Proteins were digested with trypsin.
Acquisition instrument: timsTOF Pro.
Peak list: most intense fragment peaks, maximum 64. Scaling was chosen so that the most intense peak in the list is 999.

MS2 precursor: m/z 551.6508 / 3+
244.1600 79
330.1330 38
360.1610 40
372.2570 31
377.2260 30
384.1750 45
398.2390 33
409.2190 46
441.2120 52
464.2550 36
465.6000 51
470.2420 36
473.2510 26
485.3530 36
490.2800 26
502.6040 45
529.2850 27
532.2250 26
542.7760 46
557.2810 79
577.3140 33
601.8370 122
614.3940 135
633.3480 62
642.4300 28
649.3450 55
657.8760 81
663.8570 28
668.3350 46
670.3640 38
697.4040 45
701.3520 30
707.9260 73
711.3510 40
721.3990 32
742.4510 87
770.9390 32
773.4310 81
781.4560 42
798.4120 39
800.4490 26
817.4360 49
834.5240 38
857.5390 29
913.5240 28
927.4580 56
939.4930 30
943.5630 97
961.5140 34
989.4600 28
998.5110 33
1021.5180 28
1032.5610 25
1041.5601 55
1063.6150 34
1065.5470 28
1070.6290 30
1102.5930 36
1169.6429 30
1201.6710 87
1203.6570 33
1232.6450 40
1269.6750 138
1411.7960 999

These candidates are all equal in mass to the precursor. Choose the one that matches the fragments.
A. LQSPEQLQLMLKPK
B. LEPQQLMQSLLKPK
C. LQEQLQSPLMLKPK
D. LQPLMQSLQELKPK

D

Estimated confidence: 0.99
Assigned peaks:
ion	m/z
y12	1411.7960
y5	614.3940
y10	1201.6710
y6	742.4510
y11++	657.8760
PLMQS internal	557.2810
y12-H2O++	697.4040
b7	798.4120
PLMQSL internal	670.3640
y4	485.3530
y3	372.2570
y9	1070.6290